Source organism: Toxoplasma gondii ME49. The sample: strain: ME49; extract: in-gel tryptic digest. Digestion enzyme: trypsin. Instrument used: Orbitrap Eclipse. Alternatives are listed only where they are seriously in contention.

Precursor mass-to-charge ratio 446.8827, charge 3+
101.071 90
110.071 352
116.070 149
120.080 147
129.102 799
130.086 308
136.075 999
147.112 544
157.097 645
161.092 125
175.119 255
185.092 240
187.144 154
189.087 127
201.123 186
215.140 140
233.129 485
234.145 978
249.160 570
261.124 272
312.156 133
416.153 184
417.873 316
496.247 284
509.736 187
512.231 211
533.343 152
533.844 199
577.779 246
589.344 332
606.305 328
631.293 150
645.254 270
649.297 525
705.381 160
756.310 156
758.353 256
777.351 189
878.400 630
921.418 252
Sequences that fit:
* SPYLTQHYDSK (prob. 99%)
Monoisotopic mass: 1337.6252 Da
Bonds covered: 9 of 10
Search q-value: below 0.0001
Source protein: BING4CT (NUC141) domain-containing protein (TGME49_268640, A0A125YTZ0)
Observed mass: 1337.626 Da
Marked peaks: imm(Q) = 101.071, imm(H) = 110.071, y1-H2O = 129.102, y1-NH3 = 130.086, imm(Y) = 136.075, y1 = 147.112, a2 = 157.097, b2 = 185.092, LT-CO internal = 187.144, LT internal = 215.140, PY-CO internal = 233.129, y2 = 234.145, PY internal = 261.124, HYD internal = 416.153, y10³⁺ = 417.873, y8²⁺ = 496.247, y4 = 512.231, y9²⁺ = 577.779, y5 = 649.297, y6 = 777.351, y7 = 878.400